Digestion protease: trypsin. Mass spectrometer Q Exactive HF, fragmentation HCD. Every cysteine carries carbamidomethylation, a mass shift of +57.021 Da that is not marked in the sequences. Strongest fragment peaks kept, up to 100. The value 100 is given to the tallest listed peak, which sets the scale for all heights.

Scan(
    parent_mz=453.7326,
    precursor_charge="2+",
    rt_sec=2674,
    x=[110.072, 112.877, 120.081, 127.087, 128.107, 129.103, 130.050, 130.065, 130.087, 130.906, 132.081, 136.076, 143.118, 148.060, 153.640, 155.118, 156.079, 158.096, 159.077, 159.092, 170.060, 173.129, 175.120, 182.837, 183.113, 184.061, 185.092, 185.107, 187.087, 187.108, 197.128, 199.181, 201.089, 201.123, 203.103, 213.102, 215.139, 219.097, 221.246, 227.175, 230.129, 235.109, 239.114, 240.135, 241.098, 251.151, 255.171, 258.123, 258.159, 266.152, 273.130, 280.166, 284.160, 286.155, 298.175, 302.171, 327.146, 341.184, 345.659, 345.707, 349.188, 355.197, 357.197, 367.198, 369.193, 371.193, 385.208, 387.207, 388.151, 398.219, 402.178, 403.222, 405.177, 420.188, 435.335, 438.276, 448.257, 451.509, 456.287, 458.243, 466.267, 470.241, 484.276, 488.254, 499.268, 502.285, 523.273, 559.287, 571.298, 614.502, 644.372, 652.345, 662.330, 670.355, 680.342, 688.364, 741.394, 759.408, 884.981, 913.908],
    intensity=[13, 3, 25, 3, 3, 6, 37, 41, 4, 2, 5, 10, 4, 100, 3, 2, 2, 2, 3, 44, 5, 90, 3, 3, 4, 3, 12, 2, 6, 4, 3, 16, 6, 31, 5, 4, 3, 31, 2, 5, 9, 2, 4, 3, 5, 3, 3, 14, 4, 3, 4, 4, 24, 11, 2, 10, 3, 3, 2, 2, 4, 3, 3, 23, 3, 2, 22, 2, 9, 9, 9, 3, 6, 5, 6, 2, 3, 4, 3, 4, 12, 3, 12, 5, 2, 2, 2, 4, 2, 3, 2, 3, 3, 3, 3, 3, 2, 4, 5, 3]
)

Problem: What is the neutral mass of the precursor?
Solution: Taking the proton mass 1.00728 off the m/z and then multiplying by 2 gives 905.451 Da.

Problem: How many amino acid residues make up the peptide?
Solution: Number of residues: 8.

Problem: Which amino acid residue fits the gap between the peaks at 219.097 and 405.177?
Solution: Here the gap is 186.080, a match for tryptophan (W) with its residue mass of 186.079.

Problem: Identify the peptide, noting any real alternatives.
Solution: SLTTVWAE
Estimated probability: 99%
Other contenders: none close

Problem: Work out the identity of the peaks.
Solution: 130.050: y1-18 | 148.060: y1 | 159.092: W immonium | 173.129: a2 | 183.113: b2-18 | 185.092: int. TT-18 | 197.128: int. LT-18 | 201.089: y2-18 | 201.123: b2 | 203.103: int. TT | 215.139: int. LT | 219.097: y2 | 230.129: int. WA-28 | 258.123: int. WA | 258.159: int. VW-28 | 284.160: b3-18 | 286.155: int. VW | 302.171: b3 | 385.208: b4-18 | 403.222: b4 | 405.177: y3 | 458.243: int. TVWA | 484.276: b5-18 | 488.254: int. TTVW | 502.285: b5 | 670.355: b6-18 | 688.364: b6 | 741.394: b7-18 | 759.408: b7